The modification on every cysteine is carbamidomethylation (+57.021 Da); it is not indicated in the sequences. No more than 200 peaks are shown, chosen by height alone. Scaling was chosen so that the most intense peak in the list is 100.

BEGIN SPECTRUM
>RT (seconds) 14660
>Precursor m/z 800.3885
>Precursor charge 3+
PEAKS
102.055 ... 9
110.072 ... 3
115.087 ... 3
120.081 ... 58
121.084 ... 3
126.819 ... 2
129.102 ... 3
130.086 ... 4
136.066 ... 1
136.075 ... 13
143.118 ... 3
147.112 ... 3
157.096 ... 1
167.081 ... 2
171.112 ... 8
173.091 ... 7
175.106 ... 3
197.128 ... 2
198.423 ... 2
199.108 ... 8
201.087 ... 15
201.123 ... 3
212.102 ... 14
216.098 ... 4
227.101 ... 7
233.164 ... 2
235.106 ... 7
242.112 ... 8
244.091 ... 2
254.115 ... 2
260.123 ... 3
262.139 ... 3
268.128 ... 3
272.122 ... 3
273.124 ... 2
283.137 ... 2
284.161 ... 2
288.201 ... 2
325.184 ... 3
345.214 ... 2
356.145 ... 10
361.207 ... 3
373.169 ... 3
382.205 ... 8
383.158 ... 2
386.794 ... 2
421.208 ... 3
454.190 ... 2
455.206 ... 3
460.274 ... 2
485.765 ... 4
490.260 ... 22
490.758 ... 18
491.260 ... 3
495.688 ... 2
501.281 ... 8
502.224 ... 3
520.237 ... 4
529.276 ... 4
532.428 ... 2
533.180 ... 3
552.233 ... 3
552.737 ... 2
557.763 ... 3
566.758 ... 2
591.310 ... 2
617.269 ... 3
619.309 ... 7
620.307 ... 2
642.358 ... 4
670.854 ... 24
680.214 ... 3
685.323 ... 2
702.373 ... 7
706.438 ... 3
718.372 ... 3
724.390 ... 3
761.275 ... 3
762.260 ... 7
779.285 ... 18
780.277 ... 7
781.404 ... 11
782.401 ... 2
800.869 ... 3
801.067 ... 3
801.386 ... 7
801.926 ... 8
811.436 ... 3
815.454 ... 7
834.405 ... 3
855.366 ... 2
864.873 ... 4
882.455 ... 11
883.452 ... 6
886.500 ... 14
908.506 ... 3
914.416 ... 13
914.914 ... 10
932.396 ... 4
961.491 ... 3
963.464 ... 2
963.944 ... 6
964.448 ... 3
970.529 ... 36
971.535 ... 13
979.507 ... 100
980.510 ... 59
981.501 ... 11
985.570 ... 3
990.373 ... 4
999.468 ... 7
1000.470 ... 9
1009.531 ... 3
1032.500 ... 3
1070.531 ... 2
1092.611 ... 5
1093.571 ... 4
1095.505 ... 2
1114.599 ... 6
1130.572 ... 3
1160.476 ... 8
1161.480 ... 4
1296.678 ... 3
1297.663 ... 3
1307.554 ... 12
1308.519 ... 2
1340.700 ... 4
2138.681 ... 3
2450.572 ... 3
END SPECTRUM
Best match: DSSNEM(ox)VPNLGFIPTSSFVVDK - 99%
Modifications: oxidation on M6
Elemental formula: C105H163N25O37S
Calculated mass: 2398.1362 Da
Mass error: +3.1 ppm
Intensity explained: 54%
Bond coverage: 14 of 21
From protein: Probable ATP-dependent RNA helicase DDX60 (DDX60, Q8IY21)
Residues: 447-468
Species: Homo sapiens
Observed mass: 2398.144 Da
Residues whose order the peaks leave open: D1-E5, P8-N9, S16-F18
Peak assignments: 979.507 (y9) | 980.510 (y9 M+1) | 120.081 (imm F) | 490.260 (y9++) | 779.285 (b7) | 490.758 (y9++ M+1) | 212.102 (int(PN)) | 1307.554 (b12) | 781.404 (y7) | 882.455 (y8) | 102.055 (imm E) | 382.205 (y7-H2O++) | 1160.476 (b11) | 199.108 (int(PT)) | 171.112 (int(LG)) | 762.260 (b7-NH3) | 235.106 (int(SF)) | 619.309 (int(PTSSFV)) | 883.452 (y8 M+1) | 216.098 (int(NE-CO)) | 1161.480 (b11 M+1) | 529.276 (int(PNLGF)) | 520.237 (int(PTSSF)) | 642.358 (int(PNLGFI)) | 130.086 (y1-NH3) | 990.373 (b9) | 143.118 (int(LG-CO)) | 129.102 (y1-H2O) | 680.214 (b6) | 961.491 (y9-H2O) | 147.112 (y1) | 421.208 (int(SSFV)) | 533.180 (b5) | 361.207 (y3) | 761.275 (b7-H2O) | 325.184 (int(PNL)) | 121.084 (imm F M+1) | 373.169 (int(PTSS)) | 491.260 (y9++ M+2) | 1296.678 (y12) | 262.139 (y2) | 782.401 (y7 M+1) | 620.307 (int(PTSSFV) M+1) | 460.274 (y4) | 244.091 (int(NE)) | 197.128 (int(VP))

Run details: Sample species: Homo sapiens. Cleavage enzyme: trypsin. Fragmentation used: HCD.